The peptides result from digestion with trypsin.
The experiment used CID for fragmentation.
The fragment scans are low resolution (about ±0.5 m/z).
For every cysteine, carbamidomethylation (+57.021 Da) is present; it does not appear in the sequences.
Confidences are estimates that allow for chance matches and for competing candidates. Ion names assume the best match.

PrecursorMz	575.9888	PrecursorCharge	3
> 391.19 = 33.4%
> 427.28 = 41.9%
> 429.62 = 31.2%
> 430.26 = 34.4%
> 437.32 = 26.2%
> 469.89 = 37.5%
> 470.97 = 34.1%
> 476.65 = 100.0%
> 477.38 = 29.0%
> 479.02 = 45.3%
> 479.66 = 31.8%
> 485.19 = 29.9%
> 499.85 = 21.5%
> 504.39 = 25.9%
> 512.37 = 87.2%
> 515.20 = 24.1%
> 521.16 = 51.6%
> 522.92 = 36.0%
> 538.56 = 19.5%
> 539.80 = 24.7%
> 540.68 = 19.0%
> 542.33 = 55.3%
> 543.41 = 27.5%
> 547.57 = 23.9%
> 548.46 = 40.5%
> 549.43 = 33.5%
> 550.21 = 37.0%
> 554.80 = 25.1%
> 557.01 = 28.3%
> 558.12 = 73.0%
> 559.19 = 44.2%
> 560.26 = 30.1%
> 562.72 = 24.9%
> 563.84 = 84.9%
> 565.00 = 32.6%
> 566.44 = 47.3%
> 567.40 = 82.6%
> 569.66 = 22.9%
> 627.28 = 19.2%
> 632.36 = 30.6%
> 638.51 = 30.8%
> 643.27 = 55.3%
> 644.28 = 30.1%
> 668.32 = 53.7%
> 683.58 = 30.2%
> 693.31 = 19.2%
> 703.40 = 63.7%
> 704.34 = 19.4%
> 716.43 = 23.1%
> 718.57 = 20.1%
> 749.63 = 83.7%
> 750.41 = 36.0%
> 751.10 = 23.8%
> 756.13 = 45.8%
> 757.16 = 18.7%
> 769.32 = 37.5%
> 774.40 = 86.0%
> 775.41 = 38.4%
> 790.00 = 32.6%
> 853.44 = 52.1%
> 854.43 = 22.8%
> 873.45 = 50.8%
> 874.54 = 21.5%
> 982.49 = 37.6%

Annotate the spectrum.
y3 at 391.19; b8²⁺ at 427.28; y8²⁺ at 437.32; b9²⁺ at 476.65; y4 at 504.39; b10²⁺ at 512.37; b5 at 515.20; y10²⁺ at 542.33; y5 at 632.36; b6 at 643.27; b6 iso1 at 644.28; b13²⁺ at 668.32; y6 at 703.40; y6 iso1 at 704.34; y14²⁺ at 756.13; y7 at 774.40; y7 iso1 at 775.41; b8 at 853.44; b8 iso1 at 854.43; y8 at 873.45; y8 iso1 at 874.54

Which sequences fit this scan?
SQDLAQPLVAAQIPFK
P(correct): 99%

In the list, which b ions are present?
b5, b6, b8, b9, b10 and b13.

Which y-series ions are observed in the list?
y3, y4, y5, y6, y7, y8, y10 and y14.